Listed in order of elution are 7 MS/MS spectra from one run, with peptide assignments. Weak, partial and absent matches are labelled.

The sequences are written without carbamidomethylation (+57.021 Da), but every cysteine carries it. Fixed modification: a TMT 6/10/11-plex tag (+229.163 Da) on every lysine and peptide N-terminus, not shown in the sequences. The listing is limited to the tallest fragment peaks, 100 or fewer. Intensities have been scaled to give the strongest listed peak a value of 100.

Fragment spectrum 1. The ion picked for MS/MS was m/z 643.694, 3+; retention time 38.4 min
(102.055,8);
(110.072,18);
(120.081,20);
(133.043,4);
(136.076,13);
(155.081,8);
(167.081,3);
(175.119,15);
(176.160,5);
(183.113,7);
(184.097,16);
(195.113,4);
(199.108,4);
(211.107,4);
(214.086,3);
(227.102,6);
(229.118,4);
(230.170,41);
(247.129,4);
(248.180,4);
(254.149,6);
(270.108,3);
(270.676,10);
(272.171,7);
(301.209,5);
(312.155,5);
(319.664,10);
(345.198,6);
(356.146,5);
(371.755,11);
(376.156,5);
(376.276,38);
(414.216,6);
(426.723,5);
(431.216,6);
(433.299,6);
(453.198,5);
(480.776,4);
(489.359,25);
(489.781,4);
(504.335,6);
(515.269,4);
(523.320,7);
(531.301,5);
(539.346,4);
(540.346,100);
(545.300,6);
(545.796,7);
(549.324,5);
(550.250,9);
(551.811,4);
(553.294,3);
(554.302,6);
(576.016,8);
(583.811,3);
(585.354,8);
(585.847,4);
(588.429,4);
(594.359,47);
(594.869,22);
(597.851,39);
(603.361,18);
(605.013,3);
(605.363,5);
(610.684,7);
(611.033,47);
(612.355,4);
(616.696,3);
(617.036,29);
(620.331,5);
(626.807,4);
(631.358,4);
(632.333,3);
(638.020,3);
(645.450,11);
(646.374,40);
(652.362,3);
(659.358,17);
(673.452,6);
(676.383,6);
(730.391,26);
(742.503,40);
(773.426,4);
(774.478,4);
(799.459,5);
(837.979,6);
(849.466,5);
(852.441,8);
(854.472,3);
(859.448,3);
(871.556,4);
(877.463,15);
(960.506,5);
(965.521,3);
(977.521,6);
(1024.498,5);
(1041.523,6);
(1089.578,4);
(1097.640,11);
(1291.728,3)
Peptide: ART[+79.9663]PPPEEPGVLK (99%)
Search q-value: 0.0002 | Residues whose order the peaks leave open: R2-T3, P6-E8
Explained peaks: [(102.055, "immonium E"), (230.170, "tag ion"), (254.149, "PGV internal"), (270.676, "b3-H3PO4^2"), (301.209, "b1"), (319.664, "b3^2"), (356.146, "PEE internal"), (371.755, "y5^2"), (376.276, "y1"), (453.198, "PPEE internal"), (480.776, "b7-H3PO4^2"), (489.359, "y2"), (540.346, "b3-H3PO4"), (545.300, "b8-H3PO4^2"), (549.324, "y8^2"), (550.250, "PPPEE internal"), (588.429, "y3"), (597.851, "y9^2"), (611.033, "prec-H3PO4^3"), (638.020, "prec-NH3^3"), (645.450, "y4"), (646.374, "y10^2"), (742.503, "y5"), (1097.640, "y8")]

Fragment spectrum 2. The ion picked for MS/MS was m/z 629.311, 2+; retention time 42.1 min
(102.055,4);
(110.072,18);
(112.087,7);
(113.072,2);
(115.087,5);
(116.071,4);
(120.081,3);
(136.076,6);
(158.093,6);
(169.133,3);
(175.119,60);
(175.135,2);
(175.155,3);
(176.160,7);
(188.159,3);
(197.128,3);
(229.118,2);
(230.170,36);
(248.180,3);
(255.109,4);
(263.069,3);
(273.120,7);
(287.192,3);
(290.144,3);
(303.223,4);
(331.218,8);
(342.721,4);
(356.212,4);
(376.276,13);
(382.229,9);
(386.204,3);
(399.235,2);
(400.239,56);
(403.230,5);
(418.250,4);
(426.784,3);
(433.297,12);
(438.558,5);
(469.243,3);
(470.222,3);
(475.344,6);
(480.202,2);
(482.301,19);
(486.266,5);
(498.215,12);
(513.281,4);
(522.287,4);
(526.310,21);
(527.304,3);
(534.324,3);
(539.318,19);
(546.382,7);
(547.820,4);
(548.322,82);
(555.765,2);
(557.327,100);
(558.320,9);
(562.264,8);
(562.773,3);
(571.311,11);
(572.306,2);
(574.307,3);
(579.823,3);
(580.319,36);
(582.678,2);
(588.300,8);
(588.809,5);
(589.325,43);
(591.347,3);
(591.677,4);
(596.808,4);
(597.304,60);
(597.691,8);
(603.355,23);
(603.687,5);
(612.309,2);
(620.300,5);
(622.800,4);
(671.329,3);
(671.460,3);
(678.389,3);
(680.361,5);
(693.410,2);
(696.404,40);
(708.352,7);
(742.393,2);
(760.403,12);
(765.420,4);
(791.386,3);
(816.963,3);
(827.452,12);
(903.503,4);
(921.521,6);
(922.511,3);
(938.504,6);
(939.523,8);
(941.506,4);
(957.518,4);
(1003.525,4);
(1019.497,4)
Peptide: TS[+79.9663]PLM[+15.9949]LDR (99%)
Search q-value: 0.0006 | Source protein: Serine/arginine repetitive matrix protein 2 (Srrm2, Q8BTI8) | Residues whose order the peaks leave open: P3-L4
Explained peaks: [(112.087, "immonium R-NH3"), (158.093, "y1-NH3"), (175.119, "y1"), (230.170, "tag ion"), (273.120, "y2-NH3"), (290.144, "y2"), (303.223, "a1"), (331.218, "b1"), (386.204, "y3-NH3"), (400.239, "b2-H3PO4"), (403.230, "y3"), (470.222, "a2"), (480.202, "b2-H2O"), (486.266, "y4-CH4SO"), (498.215, "b2"), (580.319, "prec-H3PO4^2"), (620.300, "prec-H2O^2"), (680.361, "a4"), (696.404, "y6-CH4SO"), (708.352, "b4"), (742.393, "y6-H2O"), (760.403, "y6"), (791.386, "b5-CH4SO"), (1019.497, "b7-CH4SO")]

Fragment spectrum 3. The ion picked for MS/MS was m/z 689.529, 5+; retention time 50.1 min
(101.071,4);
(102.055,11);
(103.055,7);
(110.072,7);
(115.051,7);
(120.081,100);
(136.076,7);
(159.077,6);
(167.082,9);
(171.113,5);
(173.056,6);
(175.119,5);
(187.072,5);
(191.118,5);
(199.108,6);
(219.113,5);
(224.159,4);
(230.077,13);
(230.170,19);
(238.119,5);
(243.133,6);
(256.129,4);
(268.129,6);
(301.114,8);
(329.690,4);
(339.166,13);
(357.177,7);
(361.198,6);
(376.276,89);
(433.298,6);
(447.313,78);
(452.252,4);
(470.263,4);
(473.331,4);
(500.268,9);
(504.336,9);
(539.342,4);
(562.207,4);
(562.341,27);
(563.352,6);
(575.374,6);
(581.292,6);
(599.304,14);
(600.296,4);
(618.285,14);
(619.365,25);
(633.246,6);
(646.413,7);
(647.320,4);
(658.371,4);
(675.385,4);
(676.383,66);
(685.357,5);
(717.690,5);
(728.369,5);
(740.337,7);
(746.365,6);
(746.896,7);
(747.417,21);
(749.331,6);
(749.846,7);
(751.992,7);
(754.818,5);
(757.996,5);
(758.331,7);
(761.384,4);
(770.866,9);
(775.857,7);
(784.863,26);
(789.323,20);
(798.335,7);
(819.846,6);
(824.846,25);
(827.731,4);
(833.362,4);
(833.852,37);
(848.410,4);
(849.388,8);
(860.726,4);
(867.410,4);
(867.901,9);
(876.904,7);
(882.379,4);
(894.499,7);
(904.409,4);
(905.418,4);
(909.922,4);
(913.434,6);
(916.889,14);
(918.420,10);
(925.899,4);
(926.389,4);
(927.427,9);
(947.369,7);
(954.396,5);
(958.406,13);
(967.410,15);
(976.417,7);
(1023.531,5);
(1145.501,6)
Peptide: SNS[+79.9663]FSDEREFSAPSTPTGTLEFAGGDAK (50%); S[+79.9663]NSFSDEREFSAPSTPTGTLEFAGGDAK (35%); SNSFS[+79.9663]DEREFSAPSTPTGTLEFAGGDAK (15%)
Too few site-determining ions to place the modification firmly.
Source protein: AHNAK nucleoprotein (Ahnak, E9Q616)
Explained peaks (best match): [(102.055, "immonium E"), (115.051, "GG internal"), (120.081, "immonium F"), (159.077, "SA internal"), (171.113, "TP-CO internal"), (173.056, "GD internal"), (187.072, "DA internal"), (191.118, "FA-CO internal"), (199.108, "TP internal"), (219.113, "FA internal"), (224.159, "y2^2"), (230.077, "GGD internal"), (230.170, "tag ion"), (238.119, "SAP-H2O internal"), (243.133, "LE internal"), (256.129, "SAP internal"), (301.114, "AGGD internal"), (329.690, "y5-H2O^2"), (357.177, "APST internal"), (376.276, "y1"), (447.313, "y2"), (470.263, "PTGTL internal"), (500.268, "b3-H3PO4"), (562.341, "y3"), (599.304, "PTGTLE internal"), (619.365, "y4"), (658.371, "y5-H2O"), (676.383, "y5"), (746.896, "y13^2"), (747.417, "y6"), (754.818, "b10^2"), (784.863, "b12-H3PO4^2"), (789.323, "b11-H2O^2"), (798.335, "b11^2"), (824.846, "b12-H2O^2"), (833.852, "b12^2"), (849.388, "b6-H3PO4"), (876.904, "b14-H3PO4^2"), (882.379, "b13^2"), (916.889, "b14-H2O^2"), (925.899, "b14^2"), (927.427, "b15-H3PO4^2"), (947.369, "b6"), (967.410, "b15-H2O^2"), (976.417, "b15^2"), (1023.531, "y8"), (1145.501, "b19-H2O^2")]

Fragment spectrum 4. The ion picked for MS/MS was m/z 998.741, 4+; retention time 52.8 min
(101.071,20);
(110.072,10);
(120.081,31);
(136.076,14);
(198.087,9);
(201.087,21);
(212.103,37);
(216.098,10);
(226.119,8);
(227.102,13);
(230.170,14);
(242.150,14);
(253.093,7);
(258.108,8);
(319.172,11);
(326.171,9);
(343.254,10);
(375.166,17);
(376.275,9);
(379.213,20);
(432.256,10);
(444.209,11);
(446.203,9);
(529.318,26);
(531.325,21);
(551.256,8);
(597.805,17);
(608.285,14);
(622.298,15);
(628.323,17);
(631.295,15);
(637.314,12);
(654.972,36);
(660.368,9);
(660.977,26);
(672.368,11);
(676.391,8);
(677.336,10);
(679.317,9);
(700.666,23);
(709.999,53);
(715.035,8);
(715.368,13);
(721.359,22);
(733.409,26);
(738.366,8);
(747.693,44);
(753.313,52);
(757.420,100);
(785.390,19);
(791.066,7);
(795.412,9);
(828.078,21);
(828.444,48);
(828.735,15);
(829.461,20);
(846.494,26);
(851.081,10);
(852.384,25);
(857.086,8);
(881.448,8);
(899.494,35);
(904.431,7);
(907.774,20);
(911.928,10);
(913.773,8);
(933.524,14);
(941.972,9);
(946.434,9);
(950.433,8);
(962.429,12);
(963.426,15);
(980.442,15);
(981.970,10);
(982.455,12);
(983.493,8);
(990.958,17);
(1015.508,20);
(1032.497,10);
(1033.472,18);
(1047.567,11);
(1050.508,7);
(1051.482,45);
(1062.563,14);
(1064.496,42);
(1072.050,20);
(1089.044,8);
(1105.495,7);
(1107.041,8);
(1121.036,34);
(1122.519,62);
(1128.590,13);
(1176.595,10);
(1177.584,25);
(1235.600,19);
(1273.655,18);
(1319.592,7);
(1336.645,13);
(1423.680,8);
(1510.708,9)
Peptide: RS[+79.9663]SKEEADM[+15.9949]AYSAFLLQSSTIAAQVHDGPQEA (50%); RSS[+79.9663]KEEADM[+15.9949]AYSAFLLQSSTIAAQVHDGPQEA (35%)
Too few site-determining ions to place the modification firmly.
Source protein: Polymeric immunoglobulin receptor (Pigr, O70570)
Explained peaks (best match): [(101.071, "immonium Q"), (110.072, "immonium H"), (120.081, "immonium F"), (136.076, "immonium Y"), (198.087, "QS-H2O internal"), (201.087, "y2-H2O"), (216.098, "QS internal"), (226.119, "PQ internal"), (230.170, "tag ion"), (242.150, "LQ internal"), (253.093, "HD internal"), (258.108, "QE internal"), (444.209, "y4"), (608.285, "b11^3"), (622.298, "b3-H2O"), (628.323, "b6^2"), (660.977, "b13^3"), (672.368, "b8-H3PO4^2"), (709.999, "b14^3"), (721.359, "b8^2"), (747.693, "b15^3"), (753.313, "y7"), (785.390, "b16^3"), (828.078, "b17^3"), (852.384, "y8"), (857.086, "b18^3"), (911.928, "b11^2"), (941.972, "b13-H3PO4^2"), (946.434, "b12-H2O^2"), (962.429, "y9-H2O"), (963.426, "y9-NH3"), (980.442, "y9"), (982.455, "b13-NH3^2"), (990.958, "b13^2"), (1015.508, "b14-H3PO4^2"), (1033.472, "y10-H2O"), (1051.482, "y10"), (1064.496, "b14^2"), (1072.050, "b15-H3PO4^2"), (1105.495, "y11-NH3"), (1121.036, "b15^2"), (1122.519, "y11"), (1128.590, "b16-H3PO4^2"), (1177.584, "b16^2"), (1235.600, "y12"), (1336.645, "y13"), (1423.680, "y14"), (1510.708, "y15")]

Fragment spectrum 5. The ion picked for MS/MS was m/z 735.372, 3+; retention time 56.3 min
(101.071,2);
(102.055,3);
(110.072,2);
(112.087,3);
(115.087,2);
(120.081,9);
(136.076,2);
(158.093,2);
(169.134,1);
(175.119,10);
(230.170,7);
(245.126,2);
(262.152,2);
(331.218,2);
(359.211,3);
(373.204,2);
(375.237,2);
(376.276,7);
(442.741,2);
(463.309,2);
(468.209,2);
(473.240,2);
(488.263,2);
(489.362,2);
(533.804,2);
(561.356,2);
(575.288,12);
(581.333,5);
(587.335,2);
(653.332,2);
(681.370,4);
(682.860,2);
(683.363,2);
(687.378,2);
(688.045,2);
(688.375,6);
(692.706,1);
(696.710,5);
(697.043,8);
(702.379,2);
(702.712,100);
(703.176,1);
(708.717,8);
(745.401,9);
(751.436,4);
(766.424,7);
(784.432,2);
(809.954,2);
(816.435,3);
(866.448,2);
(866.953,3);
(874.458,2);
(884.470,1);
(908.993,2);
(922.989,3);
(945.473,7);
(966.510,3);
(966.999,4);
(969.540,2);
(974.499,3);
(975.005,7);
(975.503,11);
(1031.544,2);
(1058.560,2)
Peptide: ETDLQELFRPFGS[+79.9663]ISR (99%)
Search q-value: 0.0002 | Source protein: Eukaryotic translation initiation factor 3 subunit G (Eif3g, Q9Z1D1) | Residues whose order the peaks leave open: T2-D3, F8-R9, P10-S13
Explained peaks: [(101.071, "immonium Q"), (102.055, "immonium E"), (112.087, "immonium R-NH3"), (120.081, "immonium F"), (158.093, "y1-NH3"), (175.119, "y1"), (230.170, "tag ion"), (245.126, "y2-NH3"), (262.152, "y2"), (331.218, "a1"), (359.211, "b1"), (373.204, "y7-H3PO4^2"), (375.237, "y3"), (575.288, "b3"), (581.333, "y10-H3PO4^2"), (681.370, "b9^2"), (688.375, "b4"), (702.712, "prec-H3PO4^3"), (745.401, "y7-H3PO4"), (766.424, "y13-H3PO4^2"), (816.435, "b5"), (866.448, "b13-H3PO4^2"), (866.953, "b13-H3PO4^2 M+1"), (874.458, "y15-H3PO4^2"), (922.989, "b14-H3PO4^2"), (945.473, "b6"), (966.510, "b15-H3PO4^2"), (1058.560, "b7")]

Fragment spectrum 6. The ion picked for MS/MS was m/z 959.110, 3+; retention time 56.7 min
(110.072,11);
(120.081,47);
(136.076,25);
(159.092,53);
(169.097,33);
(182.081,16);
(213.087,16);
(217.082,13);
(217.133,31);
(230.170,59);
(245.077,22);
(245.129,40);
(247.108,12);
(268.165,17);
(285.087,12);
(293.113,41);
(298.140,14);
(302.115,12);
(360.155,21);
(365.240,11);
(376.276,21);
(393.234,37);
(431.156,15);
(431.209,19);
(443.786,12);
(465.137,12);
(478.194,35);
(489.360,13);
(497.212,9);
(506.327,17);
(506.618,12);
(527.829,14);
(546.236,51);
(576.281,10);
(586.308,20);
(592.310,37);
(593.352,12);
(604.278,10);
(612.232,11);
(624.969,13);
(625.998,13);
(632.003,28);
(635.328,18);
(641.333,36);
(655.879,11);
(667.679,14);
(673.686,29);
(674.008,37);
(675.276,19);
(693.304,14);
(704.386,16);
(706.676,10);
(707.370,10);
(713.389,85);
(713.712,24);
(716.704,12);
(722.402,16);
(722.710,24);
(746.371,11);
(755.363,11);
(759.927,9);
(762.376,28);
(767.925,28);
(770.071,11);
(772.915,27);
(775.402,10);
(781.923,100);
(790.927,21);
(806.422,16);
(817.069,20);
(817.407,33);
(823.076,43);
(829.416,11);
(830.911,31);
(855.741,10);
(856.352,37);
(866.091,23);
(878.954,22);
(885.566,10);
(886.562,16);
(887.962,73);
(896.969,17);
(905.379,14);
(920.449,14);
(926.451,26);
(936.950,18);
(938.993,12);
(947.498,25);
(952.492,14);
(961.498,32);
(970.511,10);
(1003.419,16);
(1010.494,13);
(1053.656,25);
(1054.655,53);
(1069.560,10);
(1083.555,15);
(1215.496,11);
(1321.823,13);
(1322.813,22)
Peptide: YISGS[+79.9663]SFKDHPDFPFWDEY (65%); YISGSS[+79.9663]FKDHPDFPFWDEY (20%); YIS[+79.9663]GSSFKDHPDFPFWDEY (10%)
Too few site-determining ions to place the modification firmly.
Source protein: Estradiol 17 beta-dehydrogenase 5 (Akr1c6, P70694)
Explained peaks (best match): [(110.072, "immonium H"), (120.081, "immonium F"), (136.076, "immonium Y"), (159.092, "immonium W"), (182.081, "y1"), (230.170, "tag ion"), (293.113, "y2-H2O"), (360.155, "PDF internal"), (365.240, "a1"), (393.234, "b1"), (431.156, "WDE internal"), (431.209, "PFW internal"), (497.212, "HPDF internal"), (546.236, "PFWD internal"), (593.352, "b3"), (604.278, "PDFPF internal"), (612.232, "y4"), (655.879, "b8-H3PO4^2"), (675.276, "PFWDE internal"), (713.389, "b9-H3PO4^2"), (762.376, "b9^2"), (781.923, "b10-H3PO4^2"), (806.422, "b6-H3PO4"), (830.911, "b10^2"), (856.352, "y6"), (887.962, "b12-H3PO4^2"), (926.451, "prec-H3PO4^3"), (936.950, "b12^2"), (961.498, "b13-H3PO4^2"), (1003.419, "y7"), (1010.494, "b13^2"), (1083.555, "b15-H3PO4^2"), (1215.496, "y9")]

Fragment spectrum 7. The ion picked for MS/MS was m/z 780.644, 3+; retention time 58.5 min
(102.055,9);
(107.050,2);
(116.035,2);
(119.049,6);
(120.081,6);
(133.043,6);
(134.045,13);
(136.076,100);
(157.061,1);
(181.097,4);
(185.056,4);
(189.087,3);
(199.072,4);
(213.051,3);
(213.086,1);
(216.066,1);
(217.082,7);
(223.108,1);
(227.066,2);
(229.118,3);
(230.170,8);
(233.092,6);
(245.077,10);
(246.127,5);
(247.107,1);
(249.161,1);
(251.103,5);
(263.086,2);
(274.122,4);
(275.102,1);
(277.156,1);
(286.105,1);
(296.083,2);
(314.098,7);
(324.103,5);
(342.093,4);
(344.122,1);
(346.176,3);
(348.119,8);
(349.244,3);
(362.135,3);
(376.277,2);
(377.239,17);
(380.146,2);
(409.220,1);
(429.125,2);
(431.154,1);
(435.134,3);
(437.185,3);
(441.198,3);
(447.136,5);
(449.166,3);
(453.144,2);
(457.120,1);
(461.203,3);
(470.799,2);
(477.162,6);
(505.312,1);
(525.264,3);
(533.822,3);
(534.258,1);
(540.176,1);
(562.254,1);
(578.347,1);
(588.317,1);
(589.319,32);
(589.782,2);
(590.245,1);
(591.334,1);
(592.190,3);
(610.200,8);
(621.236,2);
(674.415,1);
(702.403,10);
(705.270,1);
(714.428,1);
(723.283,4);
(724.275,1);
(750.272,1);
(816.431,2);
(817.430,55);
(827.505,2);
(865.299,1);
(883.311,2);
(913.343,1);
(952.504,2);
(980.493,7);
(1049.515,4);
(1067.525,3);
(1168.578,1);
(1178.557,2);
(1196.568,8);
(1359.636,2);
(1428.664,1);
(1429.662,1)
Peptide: FPDLDYSEYCLYS[+79.9663]DED (99%)
Source protein: Interferon-induced helicase C domain-containing protein 1 (Ifih1, Q8R5F7) | Residues whose order the peaks leave open: P2-D3, C10-D14
Explained peaks: [(102.055, "immonium E"), (116.035, "y1-H2O"), (120.081, "immonium F"), (133.043, "immonium C(cam)"), (134.045, "y1"), (136.076, "immonium Y"), (189.087, "SE-CO internal"), (199.072, "SE-H2O internal"), (213.086, "PD internal"), (217.082, "SE internal"), (223.108, "YS-CO internal"), (229.118, "DL internal"), (230.170, "tag ion"), (233.092, "YS-H2O internal"), (245.077, "y2-H2O"), (246.127, "CL-CO internal"), (249.161, "LY-CO internal"), (251.103, "YS internal"), (263.086, "y2"), (274.122, "CL internal"), (277.156, "LY internal"), (324.103, "YC internal"), (349.244, "a1"), (362.135, "YSE-H2O internal"), (377.239, "b1"), (380.146, "YSE internal"), (435.134, "EYC-H2O internal"), (437.185, "YCL internal"), (441.198, "PDLD internal"), (447.136, "y4-H3PO4"), (453.144, "EYC internal"), (540.176, "SEYC internal"), (589.319, "b3"), (610.200, "y5-H3PO4"), (702.403, "b4"), (723.283, "y6-H3PO4"), (817.430, "b5"), (883.311, "y7-H3PO4"), (952.504, "a6"), (980.493, "b6"), (1049.515, "b7-H2O"), (1067.525, "b7"), (1168.578, "a8"), (1178.557, "b8-H2O"), (1196.568, "b8"), (1359.636, "b9")]

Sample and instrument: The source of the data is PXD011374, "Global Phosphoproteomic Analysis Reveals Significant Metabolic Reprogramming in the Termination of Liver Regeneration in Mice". organism=Mus musculus. Conditions of this sample: material: liver; extract: phosphopeptides (IMAC enrichment). Digestion enzyme: trypsin. Measured on Q Exactive Plus (HCD).